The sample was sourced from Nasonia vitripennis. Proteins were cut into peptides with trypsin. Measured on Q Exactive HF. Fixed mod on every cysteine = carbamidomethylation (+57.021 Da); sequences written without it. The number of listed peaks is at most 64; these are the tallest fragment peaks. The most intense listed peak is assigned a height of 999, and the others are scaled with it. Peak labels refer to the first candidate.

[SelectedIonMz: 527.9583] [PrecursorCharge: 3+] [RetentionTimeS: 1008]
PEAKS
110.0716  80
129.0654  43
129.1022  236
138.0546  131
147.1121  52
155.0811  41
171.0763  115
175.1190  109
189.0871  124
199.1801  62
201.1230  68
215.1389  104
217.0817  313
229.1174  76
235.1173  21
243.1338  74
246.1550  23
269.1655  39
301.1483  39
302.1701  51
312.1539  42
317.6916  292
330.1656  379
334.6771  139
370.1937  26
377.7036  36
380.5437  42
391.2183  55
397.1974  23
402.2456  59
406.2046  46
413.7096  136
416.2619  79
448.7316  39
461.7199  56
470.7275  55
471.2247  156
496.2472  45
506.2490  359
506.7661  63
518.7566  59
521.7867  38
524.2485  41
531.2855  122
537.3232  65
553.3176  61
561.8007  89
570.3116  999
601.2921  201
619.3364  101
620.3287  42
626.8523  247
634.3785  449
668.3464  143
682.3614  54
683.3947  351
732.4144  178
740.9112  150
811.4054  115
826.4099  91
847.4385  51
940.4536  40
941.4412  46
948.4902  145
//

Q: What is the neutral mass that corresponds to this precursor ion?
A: 1580.853 Da, the result of (m/z minus 1.00728) times 3.

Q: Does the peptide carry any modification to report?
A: No.

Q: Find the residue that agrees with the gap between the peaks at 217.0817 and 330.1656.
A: Difference 113.0839, in line with leucine or isoleucine (L/I) (residue mass 113.0841).

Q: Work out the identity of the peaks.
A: 147.11 y1+ | 537.32 y4+ | 269.17 y4++ | 634.38 y5+ | 317.69 y5++ | 521.79 y8++ | 570.31 y9++ | 626.85 y10++ | 683.39 y11++ | 740.91 y12++ | 217.08 b2+ | 330.17 b3+ | 948.49 b8+ | 129.10 y1-H2O+ | 561.80 y9-NH3++ | 312.15 b3-H2O+ | 189.09 a2+ | 302.17 a3+ | 201.12 internal-DL-CO | 229.12 internal-DL | 235.12 internal-PH | 391.22 internal-PHR | 506.25 internal-PHRD | 110.07 H immonium

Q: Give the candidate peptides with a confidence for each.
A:
  TDLLPHRDPHRPK | almost certain, 99%

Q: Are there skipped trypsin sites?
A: Cleavage was missed after R7, for a total of 1.

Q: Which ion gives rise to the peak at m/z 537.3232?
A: Identity of m/z 537.3232: y4+ - the last 4 residues (HRPK), charge 1+.